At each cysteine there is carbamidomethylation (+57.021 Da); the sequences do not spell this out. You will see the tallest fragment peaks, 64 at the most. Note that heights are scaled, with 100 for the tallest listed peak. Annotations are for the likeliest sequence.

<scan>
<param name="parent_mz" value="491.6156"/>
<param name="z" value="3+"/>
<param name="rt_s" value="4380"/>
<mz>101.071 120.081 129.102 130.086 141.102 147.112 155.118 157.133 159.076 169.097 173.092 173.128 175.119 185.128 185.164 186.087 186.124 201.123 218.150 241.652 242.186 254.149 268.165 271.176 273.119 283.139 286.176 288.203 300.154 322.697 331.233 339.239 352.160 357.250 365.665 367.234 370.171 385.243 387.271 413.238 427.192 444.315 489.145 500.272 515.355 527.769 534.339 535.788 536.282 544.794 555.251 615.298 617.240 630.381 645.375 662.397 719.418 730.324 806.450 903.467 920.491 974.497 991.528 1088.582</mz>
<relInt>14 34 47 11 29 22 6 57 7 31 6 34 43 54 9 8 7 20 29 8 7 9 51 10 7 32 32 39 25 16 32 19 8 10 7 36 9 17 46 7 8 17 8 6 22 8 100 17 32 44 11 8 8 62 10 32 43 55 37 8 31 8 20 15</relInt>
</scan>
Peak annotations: 101.071 = Q immonium | 120.081 = F immonium | 141.102 = internal-PA-CO | 157.133 = a2 | 169.097 = internal-PA | 173.092 = internal-AT | 173.128 = internal-TV-CO | 175.119 = y1 | 185.128 = b2 | 186.087 = internal-AN | 201.123 = internal-TV | 268.165 = b3-H2O | 271.176 = y2-NH3 | 273.119 = internal-ANS | 283.139 = internal-PAN | 286.176 = b3 | 288.203 = y2 | 357.250 = a4 | 367.234 = b4-H2O | 370.171 = internal-PANS | 385.243 = b4 | 387.271 = y3 | 427.192 = internal-PANSG | 534.339 = y4 | 535.788 = y10-H2O++ | 536.282 = y10-NH3++ | 544.794 = y10++ | 555.251 = internal-PANSGQ | 645.375 = y5-NH3 | 662.397 = y5 | 719.418 = y6 | 806.450 = y7 | 903.467 = y8-NH3 | 920.491 = y8 | 974.497 = y9-NH3 | 991.528 = y9 | 1088.582 = y10
Proposed peptide: LATVPANSGQFVIR
Conf.: probable
PTMs: none; Elemental formula: C66H109N19O19; Calculated mass: 1471.8147 Da; Precursor error: +7.0 ppm; Intensity explained: 69%; Bond coverage: 12 of 13; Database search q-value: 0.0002; Order not shown by the fragments: L1-A2
Probably mixed in: LKEEDDIDAILAK (3+), giving 147.112 = y1 | 218.150 = y2 | 242.186 = b2 | 331.233 = y3 | 444.315 = y4 | 500.272 = b4 | 515.355 = y5 | 615.298 = b5 | 630.381 = y6 | 730.324 = b6

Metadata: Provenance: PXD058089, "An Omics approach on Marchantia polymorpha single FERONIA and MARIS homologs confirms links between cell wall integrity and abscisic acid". Sample from Marchantia polymorpha. The sample: run type: fraction series; material: thallus with rhizoids; pooled conditions: Tak-1, Tak-2, Mpfer-1, Mpmri-1; extract: strong cation exchange fractionation; fraction: SCX fraction 6. Enzyme used for proteolysis: trypsin. MS/MS on Q Exactive Plus, fragmentation by HCD.